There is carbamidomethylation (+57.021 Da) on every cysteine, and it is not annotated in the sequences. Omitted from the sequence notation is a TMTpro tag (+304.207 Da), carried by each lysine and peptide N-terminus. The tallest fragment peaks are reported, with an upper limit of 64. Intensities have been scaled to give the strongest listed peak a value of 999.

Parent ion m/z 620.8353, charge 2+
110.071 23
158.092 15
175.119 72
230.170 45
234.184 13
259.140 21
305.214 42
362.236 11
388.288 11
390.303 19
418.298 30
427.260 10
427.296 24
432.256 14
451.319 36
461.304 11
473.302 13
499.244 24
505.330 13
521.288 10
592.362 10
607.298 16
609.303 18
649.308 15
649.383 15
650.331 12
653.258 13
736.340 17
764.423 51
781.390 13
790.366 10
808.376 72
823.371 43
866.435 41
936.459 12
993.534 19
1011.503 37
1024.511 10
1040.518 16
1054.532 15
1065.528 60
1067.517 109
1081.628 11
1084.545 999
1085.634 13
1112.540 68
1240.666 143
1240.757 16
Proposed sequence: ISSGCGVTR (high)
Modifications: only the fixed ones
Formula: C44[13C]7H90N14[15N]2O17S
Theoretical neutral mass: 1239.6566 Da
Matched intensity: 22%
Bond coverage: 7 of 8
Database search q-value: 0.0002
Order not shown by the fragments: V7-T8
Peaks accounted for: [(175.119, "y1 +R"), (432.256, "y4 +GVT"), (649.308, "y6 +GC"), (736.340, "y7 +S"), (823.371, "y8 +S"), (418.298, "b1 +I"), (505.330, "b2 +S"), (592.362, "b3 +S"), (649.383, "b4 +G"), (866.435, "b6 +CG"), (158.092, "y1-NH3"), (259.140, "y2-NH3"), (390.303, "a1"), (1240.666, "p"), (305.214, "intact tag")]

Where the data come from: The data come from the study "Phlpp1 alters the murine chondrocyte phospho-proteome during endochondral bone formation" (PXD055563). Biological source: Mus musculus. Sample details: material: chondrocytes; extract: total protein (unenriched); fraction: 03. Proteins were cut into peptides with trypsin. Note that the instrument was Orbitrap Fusion Lumos.